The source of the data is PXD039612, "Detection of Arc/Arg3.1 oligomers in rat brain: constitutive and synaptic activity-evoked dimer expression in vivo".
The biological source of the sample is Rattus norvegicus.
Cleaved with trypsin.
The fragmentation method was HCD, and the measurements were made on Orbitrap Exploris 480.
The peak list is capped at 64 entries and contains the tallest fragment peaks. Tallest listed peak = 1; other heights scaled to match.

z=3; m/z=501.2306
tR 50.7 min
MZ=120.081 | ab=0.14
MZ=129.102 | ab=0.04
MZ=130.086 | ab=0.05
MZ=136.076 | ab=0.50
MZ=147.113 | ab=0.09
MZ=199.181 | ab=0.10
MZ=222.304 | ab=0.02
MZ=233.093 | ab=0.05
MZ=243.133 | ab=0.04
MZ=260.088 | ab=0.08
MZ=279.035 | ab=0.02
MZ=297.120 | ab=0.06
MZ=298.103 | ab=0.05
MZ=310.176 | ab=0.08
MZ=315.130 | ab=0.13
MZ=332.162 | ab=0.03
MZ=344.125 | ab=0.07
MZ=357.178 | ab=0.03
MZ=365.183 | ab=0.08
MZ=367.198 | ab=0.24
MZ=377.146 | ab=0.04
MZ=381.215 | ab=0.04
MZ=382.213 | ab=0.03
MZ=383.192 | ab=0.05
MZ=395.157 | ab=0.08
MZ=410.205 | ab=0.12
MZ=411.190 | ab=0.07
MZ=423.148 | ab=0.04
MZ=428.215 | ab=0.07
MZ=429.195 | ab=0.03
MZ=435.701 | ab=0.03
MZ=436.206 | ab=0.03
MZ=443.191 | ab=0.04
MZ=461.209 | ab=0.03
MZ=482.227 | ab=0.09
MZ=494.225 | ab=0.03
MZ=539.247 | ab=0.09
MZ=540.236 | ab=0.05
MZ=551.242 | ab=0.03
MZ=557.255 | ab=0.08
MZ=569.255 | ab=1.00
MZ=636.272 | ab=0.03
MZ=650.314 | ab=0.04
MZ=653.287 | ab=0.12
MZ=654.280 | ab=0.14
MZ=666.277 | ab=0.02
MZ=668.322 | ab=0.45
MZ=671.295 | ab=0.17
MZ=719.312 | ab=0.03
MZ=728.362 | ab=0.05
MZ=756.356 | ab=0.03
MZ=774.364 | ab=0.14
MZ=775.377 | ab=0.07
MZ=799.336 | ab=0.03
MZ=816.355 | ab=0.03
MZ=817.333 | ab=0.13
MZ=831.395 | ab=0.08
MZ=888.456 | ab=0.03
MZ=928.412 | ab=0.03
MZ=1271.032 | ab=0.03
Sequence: QGELENYVSDGYK
Estimated probability: 0.99
PTMs: none | Calculated mass: 1500.6733 Da | Precursor mass error: -2.2 ppm | Share of listed intensity explained: 76% | From protein: BAR/IMD domain-containing adapter protein 2 (Baiap2, Q6GMN2) | Position in protein: 172-184 | Neutral mass: 1500.670 Da | Stretches of unproven order: Q1-E3
Peak labels: 129.102 is y(1)-H2O, 130.086 is y(1)-NH3, 136.076 is Y immonium, 147.113 is y(1), 243.133 is int(EL), 260.088 is int(SDG), 297.120 is b(3)-H2O, 298.103 is b(3)-NH3, 310.176 is y(2), 315.130 is b(3), 357.178 is int(LEN), 367.198 is y(3), 410.205 is b(4)-H2O, 411.190 is b(4)-NH3, 423.148 is int(SDGY), 428.215 is b(4), 429.195 is int(GELE), 482.227 is y(4), 539.247 is b(5)-H2O, 540.236 is b(5)-NH3, 551.242 is y(5)-H2O, 557.255 is b(5), 569.255 is y(5), 650.314 is y(6)-H2O, 653.287 is b(6)-H2O, 654.280 is b(6)-NH3, 668.322 is y(6), 671.295 is b(6), 816.355 is b(7)-H2O, 817.333 is b(7)-NH3, 831.395 is y(7), 928.412 is y(8)-NH3